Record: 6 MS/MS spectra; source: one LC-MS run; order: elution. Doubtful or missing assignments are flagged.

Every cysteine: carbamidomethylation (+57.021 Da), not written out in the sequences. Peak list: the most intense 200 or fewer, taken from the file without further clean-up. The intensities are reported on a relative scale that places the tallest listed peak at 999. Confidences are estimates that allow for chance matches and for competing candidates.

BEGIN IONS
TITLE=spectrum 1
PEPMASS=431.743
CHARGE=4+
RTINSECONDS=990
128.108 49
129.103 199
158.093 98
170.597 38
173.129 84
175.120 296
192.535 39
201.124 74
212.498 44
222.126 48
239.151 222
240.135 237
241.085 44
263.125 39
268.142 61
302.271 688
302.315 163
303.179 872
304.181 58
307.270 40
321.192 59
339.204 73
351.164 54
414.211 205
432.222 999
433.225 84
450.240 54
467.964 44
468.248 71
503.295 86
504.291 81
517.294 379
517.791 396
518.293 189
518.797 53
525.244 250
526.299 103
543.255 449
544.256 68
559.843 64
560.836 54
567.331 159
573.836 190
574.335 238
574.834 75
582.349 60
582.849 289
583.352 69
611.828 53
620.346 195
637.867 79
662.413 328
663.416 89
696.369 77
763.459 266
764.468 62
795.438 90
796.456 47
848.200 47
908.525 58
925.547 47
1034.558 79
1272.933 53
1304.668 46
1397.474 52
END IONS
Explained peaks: 158.09 = y1-NH3 | 175.12 = y1 | 239.15 = b2-H2O | 240.14 = b2-NH3 | 303.18 = y3 | 304.18 = y3 13C | 339.20 = b3-NH3 | 414.21 = y4-H2O | 468.25 = b4-NH3 | 517.29 = b9-H2O 2+ | 517.79 = b9-NH3 2+ | 518.29 = b9-NH3 2+ 13C | 518.80 = b9-NH3 2+ 13C2 | 526.30 = b9 2+ | 543.26 = y5-NH3 | 544.26 = y5-NH3 13C | 567.33 = int PLRAE | 573.84 = b10-H2O 2+ | 574.34 = b10-NH3 2+ | 574.83 = b10-NH3 2+ 13C | 611.83 = y11-NH3 2+ | 620.35 = y11 2+ | 637.87 = b11-H2O 2+ | 1034.56 = b9-NH3
Rank 1: QKVEPLRAELQEGAR, 90%
PTMs: none; Monoisotopic mass: 1722.9377 Da

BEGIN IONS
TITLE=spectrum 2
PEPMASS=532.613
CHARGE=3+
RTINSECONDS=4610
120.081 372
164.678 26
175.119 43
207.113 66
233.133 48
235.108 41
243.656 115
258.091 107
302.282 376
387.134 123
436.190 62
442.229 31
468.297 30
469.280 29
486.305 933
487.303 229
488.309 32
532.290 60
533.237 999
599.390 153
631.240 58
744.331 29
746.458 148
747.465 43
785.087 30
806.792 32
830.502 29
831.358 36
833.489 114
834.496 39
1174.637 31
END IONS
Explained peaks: 120.08 = imm. F | 175.12 = y1 | 207.11 = int SF-CO | 233.13 = a2 | 235.11 = int SF | 243.66 = y4 2+ | 468.30 = y4-H2O | 469.28 = y4-NH3 | 486.31 = y4 | 599.39 = y5 | 631.24 = b6-H2O | 744.33 = b7-H2O | 746.46 = y6 | 747.47 = y6 13C | 831.36 = b8-H2O | 833.49 = y7 | 834.50 = y7 13C
Rank 1: M(ox)IEN(deam)GSLSFLPTLR picked at isotope +1, 90%
PTMs: oxidation on M1 and deamidation on N4; Monoisotopic mass: 1593.8072 Da; Protein's organism: Homo sapiens

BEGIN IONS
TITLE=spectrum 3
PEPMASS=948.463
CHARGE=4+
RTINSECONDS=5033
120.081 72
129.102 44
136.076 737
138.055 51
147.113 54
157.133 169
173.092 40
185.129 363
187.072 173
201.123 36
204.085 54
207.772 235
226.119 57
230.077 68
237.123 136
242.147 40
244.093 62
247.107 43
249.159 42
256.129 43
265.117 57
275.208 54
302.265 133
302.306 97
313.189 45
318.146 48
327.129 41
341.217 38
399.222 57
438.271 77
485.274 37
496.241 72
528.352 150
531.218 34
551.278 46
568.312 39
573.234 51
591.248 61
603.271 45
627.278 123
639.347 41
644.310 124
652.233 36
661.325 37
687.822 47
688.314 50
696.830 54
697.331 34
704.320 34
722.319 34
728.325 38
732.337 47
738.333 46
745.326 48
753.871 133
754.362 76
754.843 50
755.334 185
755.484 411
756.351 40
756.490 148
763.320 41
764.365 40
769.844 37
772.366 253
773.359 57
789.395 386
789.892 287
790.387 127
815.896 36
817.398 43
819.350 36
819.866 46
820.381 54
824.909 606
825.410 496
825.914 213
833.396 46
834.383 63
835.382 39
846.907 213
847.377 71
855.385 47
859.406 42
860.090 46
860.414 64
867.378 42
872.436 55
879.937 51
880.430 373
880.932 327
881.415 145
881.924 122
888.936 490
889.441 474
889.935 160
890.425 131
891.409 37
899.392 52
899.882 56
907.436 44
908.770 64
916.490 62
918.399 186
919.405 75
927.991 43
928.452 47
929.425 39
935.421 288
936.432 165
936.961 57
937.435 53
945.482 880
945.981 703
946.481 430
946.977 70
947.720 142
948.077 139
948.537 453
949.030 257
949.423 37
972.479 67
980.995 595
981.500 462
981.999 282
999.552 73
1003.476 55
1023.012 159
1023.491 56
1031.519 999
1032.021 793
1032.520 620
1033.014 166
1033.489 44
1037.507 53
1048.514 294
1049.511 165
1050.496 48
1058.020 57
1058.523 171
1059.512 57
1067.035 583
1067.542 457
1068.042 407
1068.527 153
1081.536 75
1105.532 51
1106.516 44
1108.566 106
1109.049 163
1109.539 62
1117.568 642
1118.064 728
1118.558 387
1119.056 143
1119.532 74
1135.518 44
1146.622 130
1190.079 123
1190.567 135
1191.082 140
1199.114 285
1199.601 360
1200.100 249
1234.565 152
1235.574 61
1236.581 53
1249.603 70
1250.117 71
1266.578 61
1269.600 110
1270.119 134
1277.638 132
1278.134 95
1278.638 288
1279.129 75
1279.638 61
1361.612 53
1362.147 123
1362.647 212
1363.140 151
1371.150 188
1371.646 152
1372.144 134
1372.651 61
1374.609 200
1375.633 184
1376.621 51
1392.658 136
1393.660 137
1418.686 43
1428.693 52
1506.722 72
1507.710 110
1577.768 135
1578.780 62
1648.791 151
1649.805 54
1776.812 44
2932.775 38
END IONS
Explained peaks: 120.08 = imm. F | 129.10 = y1-H2O | 136.08 = imm. Y | 147.11 = y1 | 157.13 = a2 | 173.09 = int TA | 185.13 = b2 | 187.07 = int GE | 230.08 = int DN | 237.12 = int TY-CO | 242.15 = int LQ | 244.09 = int GEG | 247.11 = int TY-H2O | 265.12 = int TY | 275.21 = y2 | 313.19 = int ALQ | 399.22 = b4 | 496.24 = b5-NH3 | 528.35 = y5 | 627.28 = b6-NH3 | 639.35 = y11 2+ | 644.31 = b6 | 753.87 = y13 2+ | 754.36 = b7-H2O | 755.33 = b7-NH3 | 755.48 = y7 | 756.49 = y7 13C | 772.37 = b7 | 789.40 = y14 2+ | 789.89 = y14 2+ 13C | 790.39 = y14 2+ 13C2 | 815.90 = y15-H2O 2+ | 824.91 = y15 2+ | 825.41 = y15 2+ 13C | 825.91 = y15 2+ 13C2 | 879.94 = y16-H2O 2+ | 880.43 = y16-NH3 2+ | 880.93 = y16-NH3 2+ 13C | 888.94 = y16 2+ | 889.44 = y16 2+ 13C | 889.94 = y16 2+ 13C2 | 907.44 = a8 | 918.40 = b8-NH3 | 919.41 = b8-NH3 13C | 935.42 = b8 | 936.43 = b8 13C | 936.96 = y17-NH3 2+ | 937.44 = b8 13C2 | 945.48 = y17 2+ | 945.98 = y17 2+ 13C | 946.48 = y17 2+ 13C2 | 946.98 = y17 2+ 13C3 | 972.48 = y18-NH3 2+ | 981.00 = y18 2+ | 981.50 = y18 2+ 13C | 982.00 = y18 2+ 13C2 | 999.55 = y9 | 1023.01 = y19-NH3 2+ | 1031.52 = y19 2+ | 1032.02 = y19 2+ 13C | 1032.52 = y19 2+ 13C2 | 1033.01 = y19 2+ 13C3 | 1048.51 = b9 | 1049.51 = b9 13C | 1058.02 = y20-H2O 2+ | 1058.52 = y20-NH3 2+ | 1067.04 = y20 2+ | 1067.54 = y20 2+ 13C | 1068.04 = y20 2+ 13C2 | 1105.53 = b10 | 1108.57 = y21-H2O 2+ | 1109.05 = y21-NH3 2+ | 1117.57 = y21 2+ | 1118.06 = y21 2+ 13C | 1118.56 = y21 2+ 13C2 | 1119.06 = y21 2+ 13C3 | 1146.62 = y10 | 1190.08 = y22-H2O 2+ | 1199.11 = y22 2+ | 1234.57 = b11 | 1235.57 = b11 13C | 1236.58 = b11 13C2 | 1249.60 = y23 2+ | 1269.60 = y24-NH3 2+ | 1277.64 = y11 | 1278.64 = y11 13C | 1279.64 = y11 13C2 | 1362.15 = y26-H2O 2+ | 1362.65 = y26-H2O 2+ 13C | 1363.14 = y26-H2O 2+ 13C2 | 1371.15 = y26 2+ | 1371.65 = y26 2+ 13C | 1372.14 = y26 2+ 13C2 | 1372.65 = y26 2+ 13C3 | 1374.61 = b13-H2O | 1375.63 = b13-NH3 | 1392.66 = b13 | 1393.66 = b13 13C | 1418.69 = y27-H2O 2+ | 1506.72 = y13 | 1577.77 = y14 | 1578.78 = y14 13C | 1648.79 = y15 | 1649.81 = y15 13C
Rank 1: LAVDNMQYLGEGTYTATALQAANDMFEDARPGVKK picked at isotope +2, 99%
PTMs: none; Monoisotopic mass: 3787.8186 Da; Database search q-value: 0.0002; Protein's organism: Homo sapiens

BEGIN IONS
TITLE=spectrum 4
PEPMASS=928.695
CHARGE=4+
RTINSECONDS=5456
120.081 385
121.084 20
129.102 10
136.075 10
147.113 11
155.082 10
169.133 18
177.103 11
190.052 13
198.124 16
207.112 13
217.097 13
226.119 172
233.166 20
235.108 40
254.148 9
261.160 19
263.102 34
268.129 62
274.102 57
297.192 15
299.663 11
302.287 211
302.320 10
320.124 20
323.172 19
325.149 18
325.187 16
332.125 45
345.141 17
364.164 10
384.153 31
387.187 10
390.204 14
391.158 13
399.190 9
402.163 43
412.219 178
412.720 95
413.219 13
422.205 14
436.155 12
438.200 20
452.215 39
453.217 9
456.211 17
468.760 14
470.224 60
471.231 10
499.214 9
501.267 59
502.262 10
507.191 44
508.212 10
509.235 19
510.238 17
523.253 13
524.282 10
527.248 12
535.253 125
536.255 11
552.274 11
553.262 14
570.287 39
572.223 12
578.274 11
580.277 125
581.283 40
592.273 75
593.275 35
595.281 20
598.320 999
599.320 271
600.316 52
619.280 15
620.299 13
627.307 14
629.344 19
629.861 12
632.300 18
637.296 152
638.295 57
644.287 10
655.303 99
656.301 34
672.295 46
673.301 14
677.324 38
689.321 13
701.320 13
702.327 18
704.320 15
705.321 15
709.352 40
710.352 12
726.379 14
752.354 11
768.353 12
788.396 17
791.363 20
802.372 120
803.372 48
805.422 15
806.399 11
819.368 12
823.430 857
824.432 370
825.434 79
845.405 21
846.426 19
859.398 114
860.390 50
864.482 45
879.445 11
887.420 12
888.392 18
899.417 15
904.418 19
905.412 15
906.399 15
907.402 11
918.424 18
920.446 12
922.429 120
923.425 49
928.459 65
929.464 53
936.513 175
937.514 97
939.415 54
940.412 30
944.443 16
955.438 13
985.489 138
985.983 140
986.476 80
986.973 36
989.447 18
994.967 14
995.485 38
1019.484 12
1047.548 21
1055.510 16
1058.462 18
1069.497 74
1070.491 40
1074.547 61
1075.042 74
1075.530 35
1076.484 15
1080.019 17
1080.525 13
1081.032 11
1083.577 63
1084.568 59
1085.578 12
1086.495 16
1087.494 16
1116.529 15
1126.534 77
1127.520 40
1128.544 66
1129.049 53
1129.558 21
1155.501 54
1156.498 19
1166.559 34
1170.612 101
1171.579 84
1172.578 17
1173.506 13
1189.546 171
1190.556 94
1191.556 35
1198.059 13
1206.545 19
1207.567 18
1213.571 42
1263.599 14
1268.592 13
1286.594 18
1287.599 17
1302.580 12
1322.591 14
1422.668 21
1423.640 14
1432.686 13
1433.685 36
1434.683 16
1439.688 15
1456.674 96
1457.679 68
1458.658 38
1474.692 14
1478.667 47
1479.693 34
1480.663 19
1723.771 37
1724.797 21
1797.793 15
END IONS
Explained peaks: 120.08 = imm. F | 121.08 = imm. F 13C | 129.10 = y1-H2O | 147.11 = y1 | 155.08 = int GP | 198.12 = int PQ-CO | 207.11 = int FS-CO | 217.10 = int FS-H2O | 226.12 = int PQ | 233.17 = int FL-CO | 235.11 = int FS | 254.15 = int GPV | 261.16 = int FL | 263.10 = int FD | 268.13 = int GPP(ox) | 274.10 = b3 | 299.66 = y5 2+ | 320.12 = int GFD | 323.17 = int PQP | 325.15 = int GPP(ox)G | 325.19 = int AGPV | 345.14 = b4 | 384.15 = b5-H2O | 387.19 = y3-NH3 | 391.16 = int AGFD | 402.16 = b5 | 412.22 = y7 2+ | 412.72 = y7 2+ 13C | 413.22 = y7 2+ 13C2 | 438.20 = int P(ox)GPP(ox)G | 452.22 = int PPQE | 453.22 = int PPQE 13C | 468.76 = y8 2+ | 499.21 = b6 | 501.27 = y4 | 523.25 = int P(ox)GPPSA | 535.25 = int PP(ox)GPP(ox)G | 536.26 = int PP(ox)GPP(ox)G 13C | 580.28 = b7-H2O | 581.28 = b7-H2O 13C | 598.32 = y5 | 599.32 = y5 13C | 627.31 = a8 | 637.30 = b8-H2O | 638.30 = b8-H2O 13C | 655.30 = b8 | 656.30 = b8 13C | 677.32 = int PQPPQE | 709.35 = y6-NH3 | 710.35 = y6-NH3 13C | 726.38 = y6 | 752.35 = b9 | 805.42 = y7-H2O | 806.40 = y7-NH3 | 823.43 = y7 | 824.43 = y7 13C | 825.43 = y7 13C2 | 845.41 = y15-H2O 2+ | 904.42 = b11-H2O | 922.43 = b11 | 923.43 = b11 13C | 936.51 = y8 | 937.51 = y8 13C | 1019.48 = b12 | 1080.02 = y20 2+ | 1080.53 = y20 2+ 13C | 1081.03 = y20 2+ 13C2 | 1083.58 = y9 | 1128.54 = y21 2+ | 1129.05 = y21 2+ 13C | 1129.56 = y21 2+ 13C2 | 1170.61 = y10 | 1189.55 = b14 | 1190.56 = b14 13C | 1191.56 = b14 13C2 | 1213.57 = y23 2+ | 1268.59 = b15-H2O | 1286.59 = b15 | 1287.60 = b15 13C | 1432.69 = y12 | 1456.67 = b17 | 1457.68 = b17 13C | 1723.77 = b20
Rank 1: TGDAGPVGPP(ox)GPP(ox)GPP(ox)GPP(ox)GPPSAGFDFSFLPQPPQEK, 35%; something else, 65%

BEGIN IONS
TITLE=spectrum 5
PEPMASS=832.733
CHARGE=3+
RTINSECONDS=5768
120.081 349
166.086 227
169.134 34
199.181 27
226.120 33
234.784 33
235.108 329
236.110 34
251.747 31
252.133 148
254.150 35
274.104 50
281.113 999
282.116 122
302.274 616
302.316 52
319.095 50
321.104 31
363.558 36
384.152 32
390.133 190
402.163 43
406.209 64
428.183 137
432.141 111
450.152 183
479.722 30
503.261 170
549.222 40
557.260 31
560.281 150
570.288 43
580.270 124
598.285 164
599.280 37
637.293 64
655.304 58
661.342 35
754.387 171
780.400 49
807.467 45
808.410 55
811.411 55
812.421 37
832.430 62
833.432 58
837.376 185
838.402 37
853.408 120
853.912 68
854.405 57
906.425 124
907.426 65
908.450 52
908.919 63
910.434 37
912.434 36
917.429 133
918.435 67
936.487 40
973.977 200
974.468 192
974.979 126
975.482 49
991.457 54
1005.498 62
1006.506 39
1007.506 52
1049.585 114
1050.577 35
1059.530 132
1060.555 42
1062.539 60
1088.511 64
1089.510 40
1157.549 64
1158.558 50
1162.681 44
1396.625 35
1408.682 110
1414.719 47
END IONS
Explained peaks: 120.08 = imm. F | 166.09 = y1 | 226.12 = int AGP | 252.13 = int GPP | 254.15 = int GPV | 274.10 = b3 | 281.11 = y2 | 282.12 = y2 13C | 384.15 = b5-H2O | 402.16 = b5 | 406.21 = int PGPPG | 428.18 = y3 | 503.26 = int PPGPPG | 570.29 = a7 | 580.27 = b7-H2O | 598.29 = b7 | 637.29 = b8-H2O | 655.30 = b8 | 837.38 = y8 | 906.43 = b11 | 907.43 = b11 13C | 991.46 = y10 | 1088.51 = y11 | 1089.51 = y11 13C | 1157.55 = b14 | 1158.56 = b14 13C | 1408.68 = b17
Rank 1: TGDAGPVGPPGPPGPPGPPGPPSAGFDF, 90%
PTMs: none; Monoisotopic mass: 2495.1757 Da; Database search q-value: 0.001; Protein's organism: Homo sapiens

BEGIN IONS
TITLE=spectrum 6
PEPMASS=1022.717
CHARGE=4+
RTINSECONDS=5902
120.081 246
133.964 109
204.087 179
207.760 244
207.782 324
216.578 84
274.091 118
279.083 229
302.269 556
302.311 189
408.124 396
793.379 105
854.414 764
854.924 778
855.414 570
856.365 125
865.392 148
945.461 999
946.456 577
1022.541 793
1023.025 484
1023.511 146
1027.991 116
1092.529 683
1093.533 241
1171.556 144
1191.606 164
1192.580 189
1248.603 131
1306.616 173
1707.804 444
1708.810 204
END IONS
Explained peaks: 120.08 = imm. F | 279.08 = b2 | 408.12 = b3 | 854.41 = y14 2+ | 865.39 = b15-H2O 2+ | 945.46 = y7 | 946.46 = y7 13C | 1027.99 = y17 2+ | 1092.53 = y8 | 1093.53 = y8 13C | 1191.61 = y9 | 1707.80 = y14 | 1708.81 = y14 13C
Rank 1: M(ox)MEMFGLVEKDFSSVEGVSMEPGTFNVFPCYQLHK picked at isotope +1, 30%; MM(ox)EMFGLVEKDFSSVEGVSMEPGTFNVFPCYQLHK picked at isotope +1, 25%; something else, 45%
Same sequence; the site is what is uncertain.

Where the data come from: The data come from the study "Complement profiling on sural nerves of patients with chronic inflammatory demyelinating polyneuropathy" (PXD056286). Sample source (organism): Homo sapiens. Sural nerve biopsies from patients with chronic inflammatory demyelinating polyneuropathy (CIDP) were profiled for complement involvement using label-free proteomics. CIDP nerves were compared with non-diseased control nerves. Recorded for this sample: material: sural nerve. The peptides result from digestion with trypsin. Measured on Q Exactive HF (HCD).